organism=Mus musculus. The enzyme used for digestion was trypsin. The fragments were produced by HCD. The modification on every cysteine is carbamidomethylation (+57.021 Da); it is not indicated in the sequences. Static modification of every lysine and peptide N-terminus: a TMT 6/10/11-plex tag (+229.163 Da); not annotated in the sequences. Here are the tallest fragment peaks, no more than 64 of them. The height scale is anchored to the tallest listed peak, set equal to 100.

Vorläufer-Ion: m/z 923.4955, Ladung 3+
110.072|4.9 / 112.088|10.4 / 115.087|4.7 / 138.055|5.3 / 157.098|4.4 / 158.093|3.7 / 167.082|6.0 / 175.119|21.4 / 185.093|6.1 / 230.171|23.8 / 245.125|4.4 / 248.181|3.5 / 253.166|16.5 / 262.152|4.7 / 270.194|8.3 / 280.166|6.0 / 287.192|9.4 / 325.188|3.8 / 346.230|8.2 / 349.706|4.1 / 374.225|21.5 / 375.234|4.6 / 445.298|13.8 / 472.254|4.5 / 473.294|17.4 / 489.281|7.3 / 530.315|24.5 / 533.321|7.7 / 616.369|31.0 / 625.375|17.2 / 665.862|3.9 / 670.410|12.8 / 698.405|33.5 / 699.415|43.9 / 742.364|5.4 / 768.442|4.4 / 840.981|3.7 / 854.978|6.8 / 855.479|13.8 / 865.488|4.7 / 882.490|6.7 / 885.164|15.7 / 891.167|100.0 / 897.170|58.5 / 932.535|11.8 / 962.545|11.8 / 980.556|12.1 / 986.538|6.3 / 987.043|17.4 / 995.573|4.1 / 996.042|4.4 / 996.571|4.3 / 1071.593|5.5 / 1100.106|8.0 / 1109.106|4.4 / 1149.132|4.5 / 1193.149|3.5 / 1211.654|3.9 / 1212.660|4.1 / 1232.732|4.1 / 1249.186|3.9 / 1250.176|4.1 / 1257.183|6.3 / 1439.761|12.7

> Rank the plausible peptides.
#1 GSVGPAPSLSELDLRPPS[+79.9663]PINLSR (very high)

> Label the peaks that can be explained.
699.415: y6+
698.405: b6+
616.369: y11-H3PO4++
530.315: b4+
230.171: intact tag
374.225: b2+
175.119: y1+
987.043: y18-H3PO4++
473.294: b3+
855.479: b15++ iso1
445.298: a3+
670.410: a6+
1439.761: b13+
962.545: y9-H3PO4+
112.088: immonium R-NH3
287.192: b1+
270.194: internal LR
346.230: a2+
489.281: y4+
854.978: b15++
882.490: b8+
986.538: b18-H3PO4++
185.093: internal PS
167.082: internal PS-H2O
865.488: y8-H3PO4+
262.152: y2+
375.234: y3+
1149.132: y22-H3PO4++
472.254: y4-NH3+
768.442: y7-H3PO4+
245.125: y2-NH3+
157.098: internal VG
996.571: b9+ iso1
995.573: b9+
1212.660: b11+ iso1
1211.654: b11+
325.188: internal PIN
158.093: y1-NH3+

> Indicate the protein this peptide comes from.
Proline-rich transmembrane protein 3 (Prrt3, Q6PE13), residues 782 to 805.

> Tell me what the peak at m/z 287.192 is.
What appears at m/z 287.192 is b1+, namely the first residue (G), charge 1+.